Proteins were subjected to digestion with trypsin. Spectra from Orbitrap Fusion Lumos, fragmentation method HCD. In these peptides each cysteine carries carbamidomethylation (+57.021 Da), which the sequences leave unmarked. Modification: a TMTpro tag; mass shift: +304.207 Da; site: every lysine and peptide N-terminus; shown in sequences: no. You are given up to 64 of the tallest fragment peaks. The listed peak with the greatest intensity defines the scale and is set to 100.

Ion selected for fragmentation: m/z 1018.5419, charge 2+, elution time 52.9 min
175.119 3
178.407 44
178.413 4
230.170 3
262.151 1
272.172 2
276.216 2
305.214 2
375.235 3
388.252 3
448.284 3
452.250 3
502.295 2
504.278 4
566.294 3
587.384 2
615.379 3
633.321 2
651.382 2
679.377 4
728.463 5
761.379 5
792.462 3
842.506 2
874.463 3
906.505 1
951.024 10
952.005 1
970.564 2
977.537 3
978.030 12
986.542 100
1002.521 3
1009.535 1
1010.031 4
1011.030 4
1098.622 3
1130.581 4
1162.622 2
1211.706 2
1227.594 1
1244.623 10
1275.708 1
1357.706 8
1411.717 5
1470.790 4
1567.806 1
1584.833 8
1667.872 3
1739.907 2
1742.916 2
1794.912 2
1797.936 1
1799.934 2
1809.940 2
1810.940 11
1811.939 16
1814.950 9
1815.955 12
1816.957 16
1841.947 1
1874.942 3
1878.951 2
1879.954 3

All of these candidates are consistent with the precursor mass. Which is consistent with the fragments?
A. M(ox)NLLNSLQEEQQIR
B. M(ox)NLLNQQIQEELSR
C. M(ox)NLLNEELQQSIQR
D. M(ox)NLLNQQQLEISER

Which one? B, M(ox)NLLNQQIQEELSR. In terms of matched b and y ions, the counts are 11 for A, 20 for B, 11 for C and 16 for D.

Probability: 99%
Fragment ions:
* 986.542 = precursor-CH4SO++
* 1244.623 = y10
* 1357.706 = y11
* 1584.833 = y13
* 728.463 = b4-CH4SO
* 761.379 = y6
* 679.377 = b3
* 504.278 = y4
* 1470.790 = y12
* 1010.031 = precursor-NH3++
* 1130.581 = y9
* 874.463 = y7
* 175.119 = y1
* 615.379 = b3-CH4SO
* 792.462 = b4
* 566.294 = b2
* 1098.622 = b7-CH4SO
* 452.250 = b1
* 1002.521 = y8
* 375.235 = y3
* 1162.622 = b7
* 842.506 = b5-CH4SO
* 305.214 = whole tag
* 502.295 = b2-CH4SO
* 970.564 = b6-CH4SO
* 1211.706 = b8-CH4SO
* 651.382 = a3
* 633.321 = y5
* 1227.594 = y10-NH3
* 1275.708 = b8
* 262.151 = y2
* 906.505 = b5
* 1009.535 = precursor-H2O++
* 1567.806 = y13-NH3